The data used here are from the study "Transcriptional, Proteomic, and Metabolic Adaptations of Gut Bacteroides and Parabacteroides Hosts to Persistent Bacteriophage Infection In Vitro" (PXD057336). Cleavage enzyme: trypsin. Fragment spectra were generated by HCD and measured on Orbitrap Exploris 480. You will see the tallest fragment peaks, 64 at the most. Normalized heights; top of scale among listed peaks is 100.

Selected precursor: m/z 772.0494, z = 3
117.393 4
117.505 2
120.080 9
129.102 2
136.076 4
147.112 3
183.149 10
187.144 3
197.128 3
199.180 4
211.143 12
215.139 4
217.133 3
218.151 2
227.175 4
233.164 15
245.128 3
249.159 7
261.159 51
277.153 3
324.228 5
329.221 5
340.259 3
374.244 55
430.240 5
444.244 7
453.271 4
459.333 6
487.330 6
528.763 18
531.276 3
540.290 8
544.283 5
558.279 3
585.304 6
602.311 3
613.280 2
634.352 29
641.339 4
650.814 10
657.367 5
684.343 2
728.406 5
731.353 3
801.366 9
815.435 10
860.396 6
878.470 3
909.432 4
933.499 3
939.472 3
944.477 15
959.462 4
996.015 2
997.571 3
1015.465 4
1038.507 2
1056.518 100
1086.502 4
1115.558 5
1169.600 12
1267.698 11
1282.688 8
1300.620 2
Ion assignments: y5 at 540.29, b11++ at 558.28, y6 at 641.34, y7 at 801.37, y9 at 1015.47, y10 at 1086.50, b11 at 1115.56
Suggested sequence: ESDLDKLATAAIADVC(+57.02)TPGNPR (confidence 0.90)
Chemical formula: C96H160N28O36S | Calculated monoisotopic mass: 2313.1271 Da | Mass error: -0.3 ppm | Bond coverage: 6 of 21 | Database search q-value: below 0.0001 | Residues the ladder does not order: E1-A11, D14-V15, P18-R22
Likely also present: FLLLPVEEASPEAK [z=2] - y1 at 147.11, y2 at 218.15, b2 at 261.16, b3 at 374.24, y4 at 444.24, b4 at 487.33, y5 at 531.28, y6 at 602.31, y7 at 731.35, y8 at 860.40, y10 at 1056.52, y11 at 1169.60, y12 at 1282.69